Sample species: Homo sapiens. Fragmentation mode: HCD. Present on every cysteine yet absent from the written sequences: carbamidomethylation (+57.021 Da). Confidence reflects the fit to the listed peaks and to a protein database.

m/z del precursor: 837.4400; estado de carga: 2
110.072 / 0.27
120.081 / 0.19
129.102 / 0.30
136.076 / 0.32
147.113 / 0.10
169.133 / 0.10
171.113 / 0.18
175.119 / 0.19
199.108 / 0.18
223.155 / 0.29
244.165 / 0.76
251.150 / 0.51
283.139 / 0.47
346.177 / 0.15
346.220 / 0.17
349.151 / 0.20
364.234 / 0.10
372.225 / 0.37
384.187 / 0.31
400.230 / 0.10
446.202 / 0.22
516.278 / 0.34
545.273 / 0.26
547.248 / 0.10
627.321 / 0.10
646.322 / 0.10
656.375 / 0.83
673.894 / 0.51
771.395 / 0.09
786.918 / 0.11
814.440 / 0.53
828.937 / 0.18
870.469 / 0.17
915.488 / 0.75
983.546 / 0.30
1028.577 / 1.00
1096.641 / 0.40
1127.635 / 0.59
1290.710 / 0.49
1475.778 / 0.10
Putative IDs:
#1 TPGQYVLTGLQSGQPK: probable, 90%
Precursor error: -7.8 ppm; From protein: SHC-transforming protein 1 (SHC1, P29353); Stretches of unproven order: G3-Q4, G9-Q11, S12-G13
Assigned peaks: 147.113 is y1; 244.165 is y2; 372.225 is y3; 516.278 is y5; 814.440 is y8; 915.488 is y9; 1028.577 is y10; 1127.635 is y11; 1290.710 is y12; 1475.778 is y14; 786.918 is y15^2+; 199.108 is b2; 384.187 is b4; 547.248 is b5; 646.322 is b6; 129.102 is y1-H2O; 627.321 is y6-NH3; 171.113 is a2; 828.937 is precursor-NH3^2+; 283.139 is internal PGQ; 349.151 is internal GQY; 446.202 is internal PGQY; 545.273 is internal PGQYV; 136.076 is immonium Y